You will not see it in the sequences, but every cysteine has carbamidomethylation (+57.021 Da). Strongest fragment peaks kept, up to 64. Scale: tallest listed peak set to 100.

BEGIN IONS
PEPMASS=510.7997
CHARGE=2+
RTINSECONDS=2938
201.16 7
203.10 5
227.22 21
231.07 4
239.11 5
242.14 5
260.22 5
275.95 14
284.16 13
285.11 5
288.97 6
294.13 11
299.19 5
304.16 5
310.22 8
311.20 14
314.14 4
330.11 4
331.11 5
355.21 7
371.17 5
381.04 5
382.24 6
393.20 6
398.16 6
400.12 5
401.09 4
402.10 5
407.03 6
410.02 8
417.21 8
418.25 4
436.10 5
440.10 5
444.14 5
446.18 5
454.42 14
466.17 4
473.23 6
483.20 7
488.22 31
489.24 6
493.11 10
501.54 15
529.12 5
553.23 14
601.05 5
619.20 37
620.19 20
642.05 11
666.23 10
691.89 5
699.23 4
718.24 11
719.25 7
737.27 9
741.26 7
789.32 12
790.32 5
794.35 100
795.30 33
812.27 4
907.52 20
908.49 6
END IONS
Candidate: LLGALCVFK (0.99)
Molecular formula: C48H81N11O11S | Precursor mass error: +1.1 ppm | From protein: Putative sigma L-dependent transcriptional regulator YqiR (yqiR, P54529) | Taxon: Bacillus subtilis | Measured neutral mass: 1019.585 Da | Order taken from the database: F8-K9
Annotated peaks:
227.22 → b2
284.16 → b3
294.13 → y2
355.21 → b4
393.20 → y3
454.42 → y8++
553.23 → y4
666.23 → y5
737.27 → y6
794.35 → y7
795.30 → y7 isotope
907.52 → y8
908.49 → y8 isotope

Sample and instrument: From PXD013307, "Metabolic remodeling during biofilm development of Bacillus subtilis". Source species: Bacillus subtilis subsp. subtilis NCIB 3610 = ATCC 6051 = DSM 10. Protease for the digest: trypsin. For these spectra the fragmentation method was HCD. The fragment scans are low resolution (about ±0.5 m/z).